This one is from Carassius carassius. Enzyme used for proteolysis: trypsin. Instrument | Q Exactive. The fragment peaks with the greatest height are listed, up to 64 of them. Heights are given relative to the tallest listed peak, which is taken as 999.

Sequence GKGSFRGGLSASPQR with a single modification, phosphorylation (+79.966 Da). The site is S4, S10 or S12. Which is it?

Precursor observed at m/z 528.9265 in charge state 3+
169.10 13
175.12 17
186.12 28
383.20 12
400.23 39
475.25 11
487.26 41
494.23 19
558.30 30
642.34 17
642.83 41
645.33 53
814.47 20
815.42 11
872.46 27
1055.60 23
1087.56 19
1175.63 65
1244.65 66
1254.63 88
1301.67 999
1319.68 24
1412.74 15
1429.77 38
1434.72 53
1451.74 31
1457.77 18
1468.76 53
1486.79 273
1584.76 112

A modification at S4 accounts for y6 at 645.33, y9 at 872.46 and y11 at 1175.63, whereas one at S10 does not. When tested against y4 at 487.26, y6 at 645.33 and y11 at 1175.63, the placement at S4 holds and the placement at S12 does not. S4 bears the modification, and the peptide is GKGS(+79.97)FRGGLSASPQR.

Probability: 0.99
Labelled peaks: [(169.10, "b2-NH3"), (175.12, "y1"), (186.12, "b2"), (383.20, "y3-NH3"), (400.23, "y3"), (487.26, "y4"), (558.30, "y5"), (645.33, "y6"), (872.46, "y9"), (1087.56, "b12-H3PO4"), (1175.63, "y11"), (1244.65, "y12-H3PO4"), (1301.67, "y13-H3PO4"), (1429.77, "y14-H3PO4"), (1584.76, "p")]